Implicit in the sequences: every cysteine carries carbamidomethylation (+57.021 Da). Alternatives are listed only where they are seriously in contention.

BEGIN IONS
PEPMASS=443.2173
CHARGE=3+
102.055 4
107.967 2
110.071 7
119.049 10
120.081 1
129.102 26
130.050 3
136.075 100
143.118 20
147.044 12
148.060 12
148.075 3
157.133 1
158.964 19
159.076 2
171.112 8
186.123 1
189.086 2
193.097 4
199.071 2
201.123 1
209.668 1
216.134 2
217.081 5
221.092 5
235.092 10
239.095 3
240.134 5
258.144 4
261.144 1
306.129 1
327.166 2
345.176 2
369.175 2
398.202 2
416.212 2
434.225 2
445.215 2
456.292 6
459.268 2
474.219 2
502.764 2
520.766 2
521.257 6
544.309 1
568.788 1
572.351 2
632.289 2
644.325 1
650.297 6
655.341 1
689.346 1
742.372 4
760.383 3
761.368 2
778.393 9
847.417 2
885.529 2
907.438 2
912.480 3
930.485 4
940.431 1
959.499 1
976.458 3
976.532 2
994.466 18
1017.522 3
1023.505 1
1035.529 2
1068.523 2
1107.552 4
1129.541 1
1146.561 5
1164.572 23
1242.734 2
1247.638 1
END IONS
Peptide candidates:
1) YGLSEKESKASE (99%)
Mass error: -0.2 ppm
Matched intensity: 66%
Bond coverage: 11 of 11
From protein: Peptidyl-prolyl cis-trans isomerase FKBP5 (FKBP5, Q13451)
Protein's organism: Homo sapiens
Stretches of unproven order: none
Assigned peaks: imm(E) at 102.055, y1-H2O at 130.050, imm(Y) at 136.075, internal-GL-CO at 143.118, y1 at 148.060, internal-AS at 159.076, internal-GL at 171.112, a2 at 193.097, internal-LS at 201.123, internal-SK at 216.134, y2-H2O at 217.081, b2 at 221.092, y2 at 235.092, internal-EK-H2O at 240.134, internal-EK at 258.144, y3 at 306.129, internal-SEK-H2O at 327.166, internal-SEK at 345.176, y4-H2O at 416.212, y4 at 434.225, y8-H2O^2 at 445.215, internal-SEKE at 474.219, y5 at 521.257, y6-H2O at 632.289, y6 at 650.297, y7-H2O at 760.383, y7-NH3 at 761.368, y7 at 778.393, y8 at 907.438, y9-H2O at 976.458, y9 at 994.466, y10 at 1107.552, y11-H2O at 1146.561, y11 at 1164.572

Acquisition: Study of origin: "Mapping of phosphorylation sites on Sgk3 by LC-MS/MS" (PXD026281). Sample from Homo sapiens. The study maps phosphorylation sites on recombinant human Sgk3 kinase purified from two expression hosts, insect Sf9 cells and human HEK 293T cells, to check stimulation loop, turn motif and hydrophobic motif phosphorylation. Each purified protein was digested with GluC and analysed by LC-MS/MS. Affinity- and ion-exchange-purified Sgk3 was reduced, alkylated with iodoacetamide, digested with GluC in urea/ammonium bicarbonate, and desalted on C18 stagetips. Nano-LC on a C18 column with a 60 min gradient, then data-dependent HCD on a Q Exactive HF or HF-X. Sample details: strain: HEK 293T cells (expression host); material: purified recombinant Sgk3 protein; extract: GluC digest. Digestion enzyme: Glu-C. Where isotope peaks gave a fragment's charge, it was converted to its singly charged m/z.